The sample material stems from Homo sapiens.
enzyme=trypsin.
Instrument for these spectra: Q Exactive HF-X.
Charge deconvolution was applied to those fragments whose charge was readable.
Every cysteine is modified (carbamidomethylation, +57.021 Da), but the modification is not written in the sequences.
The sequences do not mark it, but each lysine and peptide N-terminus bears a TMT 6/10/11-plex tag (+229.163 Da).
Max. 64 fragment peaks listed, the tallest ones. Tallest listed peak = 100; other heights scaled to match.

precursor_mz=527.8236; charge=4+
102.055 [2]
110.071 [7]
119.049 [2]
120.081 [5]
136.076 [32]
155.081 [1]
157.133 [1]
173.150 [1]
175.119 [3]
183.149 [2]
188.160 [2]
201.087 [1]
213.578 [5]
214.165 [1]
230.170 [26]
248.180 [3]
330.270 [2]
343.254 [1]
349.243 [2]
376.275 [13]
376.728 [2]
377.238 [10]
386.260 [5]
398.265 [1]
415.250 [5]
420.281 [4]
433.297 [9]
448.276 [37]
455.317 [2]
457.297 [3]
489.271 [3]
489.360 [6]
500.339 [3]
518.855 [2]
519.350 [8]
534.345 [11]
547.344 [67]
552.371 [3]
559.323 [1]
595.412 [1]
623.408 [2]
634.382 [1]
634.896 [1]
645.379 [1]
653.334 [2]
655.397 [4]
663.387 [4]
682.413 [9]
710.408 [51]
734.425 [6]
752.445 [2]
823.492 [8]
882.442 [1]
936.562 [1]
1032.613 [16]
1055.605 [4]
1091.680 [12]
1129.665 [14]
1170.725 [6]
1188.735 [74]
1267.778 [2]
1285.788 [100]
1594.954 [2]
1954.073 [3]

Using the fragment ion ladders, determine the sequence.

At charge 4+, a precursor m/z of 527.8236 gives a neutral mass of 2107.265 Da.

The y ions, taken from the C-terminus, build up from water plus a proton (19.018):
y1 376.275: +357.257 = K(+229.16)
y2 433.297: +57.022 = G
y3 534.345: +101.048 = T
y4 663.387: +129.042 = E
y5 734.425: +71.038 = A
y6 1091.680: +357.255 = K(+229.16)
y7 1188.735: +97.055 = P
y8 1285.788: +97.053 = P
From the final y ion to the whole peptide (MH+): 822.48 = an unresolved gap

b series, N-terminal end first, starting from the mass of a proton (1.007):
b1 377.238: +376.231 = F with the terminal +229.16
b2 448.276: +71.038 = A
b3 547.344: +99.068 = V
b4 710.408: +163.064 = Y
b5 823.492: +113.084 = L/I

Answer: the peptide is FAVYLPPKAETGK, with calculated mass 2107.265 Da. The mass differences alone cannot distinguish L from I.

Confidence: 99%
Peaks accounted for:
- 1285.788: y8
- 1188.735: y7
- 547.344: b3
- 710.408: b4
- 448.276: b2
- 136.076: Y immonium
- 230.170: intact tag
- 376.275: y1
- 1091.680: y6
- 534.345: y3
- 377.238: b1
- 433.297: y2
- 682.413: a4
- 519.350: a3
- 823.492: b5
- 734.425: y5
- 1170.725: y7-H2O
- 120.081: F immonium
- 663.387: y4
- 420.281: a2
- 655.397: int(PKAE)
- 552.371: int(PPK)
- 455.317: int(PK)
- 349.243: a1
- 102.055: E immonium
- 623.408: int(PPKA)
- 752.445: int(PPKAE)
- 1267.778: y8-H2O
- 645.379: y4-H2O
- 201.087: int(AE)